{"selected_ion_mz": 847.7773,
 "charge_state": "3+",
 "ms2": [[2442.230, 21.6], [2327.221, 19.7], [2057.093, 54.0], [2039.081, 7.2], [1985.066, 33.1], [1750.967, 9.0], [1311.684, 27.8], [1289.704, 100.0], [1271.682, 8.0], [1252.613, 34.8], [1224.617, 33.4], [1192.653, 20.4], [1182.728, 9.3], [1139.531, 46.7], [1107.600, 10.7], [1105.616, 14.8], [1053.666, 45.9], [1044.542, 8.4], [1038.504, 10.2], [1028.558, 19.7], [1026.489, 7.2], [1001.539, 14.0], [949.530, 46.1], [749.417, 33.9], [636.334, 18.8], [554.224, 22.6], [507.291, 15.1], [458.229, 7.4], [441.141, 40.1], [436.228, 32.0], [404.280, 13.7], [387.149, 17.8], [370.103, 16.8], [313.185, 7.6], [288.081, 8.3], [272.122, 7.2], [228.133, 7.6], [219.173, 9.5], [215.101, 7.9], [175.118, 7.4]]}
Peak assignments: -
Proposed sequence: no confident match
Neutral mass: 2540.310 Da

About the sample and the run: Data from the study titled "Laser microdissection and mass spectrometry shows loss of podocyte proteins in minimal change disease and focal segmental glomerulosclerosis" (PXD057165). Source organism: Homo sapiens. Recorded for this sample: material: kidney glomeruli (laser-microdissected, FFPE biopsy); clinical group: membranous nephropathy. Enzyme used for proteolysis: trypsin. Which instrument? Q Exactive.